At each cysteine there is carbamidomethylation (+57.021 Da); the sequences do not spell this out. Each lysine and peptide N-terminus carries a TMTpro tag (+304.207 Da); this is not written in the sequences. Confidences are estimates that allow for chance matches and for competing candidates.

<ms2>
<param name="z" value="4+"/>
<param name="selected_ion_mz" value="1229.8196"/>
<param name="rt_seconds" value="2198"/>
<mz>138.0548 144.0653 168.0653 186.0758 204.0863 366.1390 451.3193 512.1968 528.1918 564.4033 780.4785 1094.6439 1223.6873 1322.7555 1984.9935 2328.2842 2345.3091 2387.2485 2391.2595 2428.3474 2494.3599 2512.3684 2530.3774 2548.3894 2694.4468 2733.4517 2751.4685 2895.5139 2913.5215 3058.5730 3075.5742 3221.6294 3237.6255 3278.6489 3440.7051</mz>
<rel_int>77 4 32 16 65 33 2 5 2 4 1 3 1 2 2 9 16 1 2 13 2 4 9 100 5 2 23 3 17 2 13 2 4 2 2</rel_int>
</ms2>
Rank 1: NQKDEVNETDLK plus an N-glycan near 2571 Da; its composition is open [90%]
Neutral mass: 4915.249 Da
Ions assigned:
mz,ion
138.05,ox HexNAc fragment
144.07,ox HexNAc fragment
168.07,ox HexNAc-2H2O
186.08,ox HexNAc-H2O
204.09,ox HexNAc
366.14,ox HexHexNAc
451.32,y1
512.20,ox HexHexNAcFuc
528.19,ox Hex2HexNAc
564.40,y2
780.48,y4
1094.64,b4
1223.69,b5
1322.76,b6
2345.31,Y0
2548.39,Y1
2694.45,Y1+Fuc
2751.47,Y2
2913.52,Y3
3075.57,Y4
3237.63,Y5

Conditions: The sample is from Rattus norvegicus. Sample conditions: material: hippocampus; time: aged (70 weeks old at start); tmt mix: ethanol gavage and water gavage rats; fraction: 18. Peptides were produced with trypsin as the protease. Spectra were acquired on Q Exactive HF.